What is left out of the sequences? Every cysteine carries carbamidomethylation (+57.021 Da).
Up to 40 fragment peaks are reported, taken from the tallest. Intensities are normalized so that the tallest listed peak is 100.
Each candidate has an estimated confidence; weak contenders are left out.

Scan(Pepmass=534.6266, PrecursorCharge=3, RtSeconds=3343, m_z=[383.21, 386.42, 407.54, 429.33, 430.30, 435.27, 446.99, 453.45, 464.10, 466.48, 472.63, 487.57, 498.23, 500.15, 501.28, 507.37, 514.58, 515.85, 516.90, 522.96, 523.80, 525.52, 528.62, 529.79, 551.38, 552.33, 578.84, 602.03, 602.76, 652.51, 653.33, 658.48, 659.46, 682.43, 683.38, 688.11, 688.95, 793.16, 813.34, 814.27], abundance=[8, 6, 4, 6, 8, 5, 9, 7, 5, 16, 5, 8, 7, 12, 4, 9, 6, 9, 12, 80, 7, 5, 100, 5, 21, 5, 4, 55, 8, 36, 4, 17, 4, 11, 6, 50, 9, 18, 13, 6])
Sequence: QVATTAGAMLSAAGKPK (prob. 99%)
Modified residues: none
Chemical formula: C68H120N20O22S
Theoretical neutral mass: 1600.8607 Da
Explained intensity: 58%
Bond coverage: 9 of 16
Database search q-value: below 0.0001
Measured neutral mass: 1600.858 Da
Residues whose order the peaks leave open: Q1-V2, G7-M9, S11-A12, G14-K17
Identified fragments: 429.33 [y4], 500.15 [y5], 658.48 [y7], 386.42 [y8++], 515.85 [y11++], 551.38 [y12++], 602.03 [y13++], 652.51 [y14++], 688.11 [y15++], 383.21 [b4-NH3], 682.43 [b8-H2O], 813.34 [b9-H2O], 528.62 [p-H2O+++], 659.46 [y7 iso1], 814.27 [b9-H2O iso1]

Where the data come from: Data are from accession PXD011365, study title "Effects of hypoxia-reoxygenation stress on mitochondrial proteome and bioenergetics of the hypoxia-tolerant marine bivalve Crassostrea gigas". The sample under study is from Magallana gigas. Cleaved with trypsin. Tandem mass spectra were obtained by CID. Expect fragment mass errors of up to 0.5 m/z.